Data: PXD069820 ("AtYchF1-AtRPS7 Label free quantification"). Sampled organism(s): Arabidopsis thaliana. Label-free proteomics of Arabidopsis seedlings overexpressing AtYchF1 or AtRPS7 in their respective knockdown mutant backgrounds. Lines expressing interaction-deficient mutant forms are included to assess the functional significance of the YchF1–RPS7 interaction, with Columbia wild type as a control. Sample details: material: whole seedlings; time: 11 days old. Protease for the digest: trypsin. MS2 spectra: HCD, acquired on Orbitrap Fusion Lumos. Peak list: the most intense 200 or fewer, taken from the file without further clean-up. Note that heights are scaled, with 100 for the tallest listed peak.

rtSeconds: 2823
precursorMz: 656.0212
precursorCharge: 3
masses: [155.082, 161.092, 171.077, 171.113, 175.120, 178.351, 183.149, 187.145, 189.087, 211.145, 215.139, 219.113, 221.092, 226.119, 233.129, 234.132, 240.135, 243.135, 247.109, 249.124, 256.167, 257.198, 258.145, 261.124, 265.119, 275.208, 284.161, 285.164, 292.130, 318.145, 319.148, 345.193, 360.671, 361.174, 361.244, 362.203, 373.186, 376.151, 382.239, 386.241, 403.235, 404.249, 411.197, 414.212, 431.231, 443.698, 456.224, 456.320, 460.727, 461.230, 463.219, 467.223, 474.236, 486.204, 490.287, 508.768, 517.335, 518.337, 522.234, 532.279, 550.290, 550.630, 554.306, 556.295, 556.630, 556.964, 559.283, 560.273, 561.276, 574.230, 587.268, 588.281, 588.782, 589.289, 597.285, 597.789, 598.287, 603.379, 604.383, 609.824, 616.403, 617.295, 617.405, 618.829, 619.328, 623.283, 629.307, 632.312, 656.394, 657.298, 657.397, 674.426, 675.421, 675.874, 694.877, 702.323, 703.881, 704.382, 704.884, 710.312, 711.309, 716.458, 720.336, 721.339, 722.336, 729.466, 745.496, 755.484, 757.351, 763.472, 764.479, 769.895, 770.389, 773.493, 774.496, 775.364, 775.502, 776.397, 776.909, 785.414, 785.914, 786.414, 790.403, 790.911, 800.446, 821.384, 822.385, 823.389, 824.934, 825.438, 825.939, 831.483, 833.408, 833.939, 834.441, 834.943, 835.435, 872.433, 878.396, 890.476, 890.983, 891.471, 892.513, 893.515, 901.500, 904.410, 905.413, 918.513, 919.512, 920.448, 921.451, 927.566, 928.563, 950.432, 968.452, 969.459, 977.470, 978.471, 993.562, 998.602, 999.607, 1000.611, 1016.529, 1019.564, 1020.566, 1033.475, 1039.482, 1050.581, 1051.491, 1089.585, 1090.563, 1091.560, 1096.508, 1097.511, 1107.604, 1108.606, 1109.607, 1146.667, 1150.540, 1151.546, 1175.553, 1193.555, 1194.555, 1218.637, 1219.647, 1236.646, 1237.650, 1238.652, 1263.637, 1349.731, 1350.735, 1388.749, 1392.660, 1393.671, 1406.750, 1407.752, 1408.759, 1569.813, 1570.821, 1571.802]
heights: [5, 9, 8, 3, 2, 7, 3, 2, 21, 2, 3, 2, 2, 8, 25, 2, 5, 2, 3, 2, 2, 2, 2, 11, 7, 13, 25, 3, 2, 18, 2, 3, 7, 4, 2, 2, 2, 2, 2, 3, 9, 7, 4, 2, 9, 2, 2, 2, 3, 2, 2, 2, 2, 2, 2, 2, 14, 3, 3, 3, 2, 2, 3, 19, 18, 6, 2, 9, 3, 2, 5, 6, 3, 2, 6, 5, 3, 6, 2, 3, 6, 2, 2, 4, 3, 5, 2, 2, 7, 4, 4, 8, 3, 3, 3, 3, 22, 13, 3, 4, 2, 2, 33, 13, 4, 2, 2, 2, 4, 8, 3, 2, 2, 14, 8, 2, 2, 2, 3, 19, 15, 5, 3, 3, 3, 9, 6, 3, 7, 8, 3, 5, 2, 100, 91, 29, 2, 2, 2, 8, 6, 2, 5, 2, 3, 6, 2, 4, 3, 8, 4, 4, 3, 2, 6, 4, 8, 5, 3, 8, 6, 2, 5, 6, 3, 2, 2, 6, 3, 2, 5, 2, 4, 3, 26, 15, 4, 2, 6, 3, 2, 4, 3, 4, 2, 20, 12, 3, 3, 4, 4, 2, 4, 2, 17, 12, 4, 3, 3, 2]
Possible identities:
  KTILFAVPGAFTPTC[Carbamidomethyl]SQK | very strong, 99%
Molecular formula: C90H144N22O25S
Calculated mass: 1965.0394 Da
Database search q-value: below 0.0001
Protein: Peroxiredoxin-2E, chloroplastic (PRXIIE, Q949U7)
Residues: 107-124
Species: Arabidopsis thaliana
Residues the ladder does not order: K1-L4, F5-A6, S16-K18
Interpreted peaks: 258.145 y2-17; 360.671 y6^2; 361.174 y6^2+i; 362.203 y3; 411.197 y7^2; 456.320 b4; 522.234 y4; 588.281 y11-18^2; 588.782 y11-18^2+i; 597.285 y11^2; 597.789 y11^2+i; 598.287 y11^2+2i; 623.283 y5; 674.426 b6; 702.323 y6-18; 720.336 y6; 721.339 y6+i; 722.336 y6+2i; 745.496 a7; 755.484 b7-18; 773.493 b7; 774.496 b7+i; 775.502 b7+2i; 821.384 y7; 822.385 y7+i; 823.389 y7+2i; 927.566 b9; 928.563 b9+i; 950.432 y8-18; 968.452 y8; 969.459 y8+i; 998.602 b10; 999.607 b10+i; 1000.611 b10+2i; 1039.482 y9; 1096.508 y10; 1097.511 y10+i; 1175.553 y11-18; 1193.555 y11; 1194.555 y11+i
Probable co-eluting peptide: TSIPYGLEGGTEFVLEKK [z=3] - 189.087 b2; 275.208 y2; 404.249 y3; 517.335 y4; 616.403 y5; 763.472 y6; 892.513 y7; 993.562 y8; 1050.581 y9; 1107.604 y10; 1236.646 y11; 1349.731 y12; 1406.750 y13; 1569.813 y14